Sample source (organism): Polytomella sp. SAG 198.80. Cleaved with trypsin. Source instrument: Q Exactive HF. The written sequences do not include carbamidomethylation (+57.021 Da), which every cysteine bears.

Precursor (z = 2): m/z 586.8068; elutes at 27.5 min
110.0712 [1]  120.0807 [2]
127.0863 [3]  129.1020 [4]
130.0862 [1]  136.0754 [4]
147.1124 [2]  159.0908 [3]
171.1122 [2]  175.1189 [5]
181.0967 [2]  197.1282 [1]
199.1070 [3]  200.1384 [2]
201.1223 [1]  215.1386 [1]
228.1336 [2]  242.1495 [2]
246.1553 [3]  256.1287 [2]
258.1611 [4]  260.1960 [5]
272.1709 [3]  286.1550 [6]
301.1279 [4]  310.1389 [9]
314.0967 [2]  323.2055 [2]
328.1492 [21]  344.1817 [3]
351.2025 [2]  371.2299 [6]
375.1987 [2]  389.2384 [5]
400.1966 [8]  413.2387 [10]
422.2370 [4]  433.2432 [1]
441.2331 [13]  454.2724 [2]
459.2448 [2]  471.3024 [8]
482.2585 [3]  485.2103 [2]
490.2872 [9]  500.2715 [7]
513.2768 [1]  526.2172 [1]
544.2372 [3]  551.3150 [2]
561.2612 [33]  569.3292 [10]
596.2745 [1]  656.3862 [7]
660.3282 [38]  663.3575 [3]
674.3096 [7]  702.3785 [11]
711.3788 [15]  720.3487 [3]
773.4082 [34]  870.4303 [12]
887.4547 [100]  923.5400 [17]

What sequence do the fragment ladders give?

Precursor record: m/z 586.8068 | charge 2+ | neutral mass 1171.599 Da.

y fragments, read from the C-terminus, starting with one water and one proton (19.018):
y1 175.1189: +156.1011 = R
y2 246.1553: +71.0364 = A
y3 375.1987: +129.0434 = E
y(n) 561.2612: +186.0625 = a gap that fits W, or A + D, or E + G (order open)
y(n) 660.3282: +99.0670 = V
y(n) 773.4082: +113.0800 = L/I
y(n) 887.4547: +114.0465 = N
Intact peptide (MH+) less the final y ion: 285.15 = a gap that fits E + R, or V + W (order open)

From the N-terminus, the b series, with one proton (1.007) as its origin:
b2 286.1550: +285.1477 = a gap that fits E + R, or V + W (order open)
b3 400.1966: +114.0416 = N
b4 513.2768: +113.0802 = L/I

Putting the steps together: <285.1477>NLV<186.0625>EAR. This is not a full sequence. L stands for leucine or isoleucine, which have the same mass.

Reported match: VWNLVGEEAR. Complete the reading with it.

285.1477 Da is VW, whose residues add up to 285.148.
186.0625 Da is GE, whose residues add up to 186.064.
Total: 1171.599 Da calculated, 1171.599 Da from the precursor.

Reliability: 99%
Annotation:
175.1189: y1
246.1553: y2
375.1987: y3
561.2612: y5
660.3282: y6
773.4082: y7
887.4547: y8
286.1550: b2
400.1966: b3
513.2768: b4
544.2372: y5-NH3
870.4303: y8-NH3
258.1611: a2
200.1384: internal NL-CO
228.1336: internal NL
301.1279: internal WN
159.0908: imm. W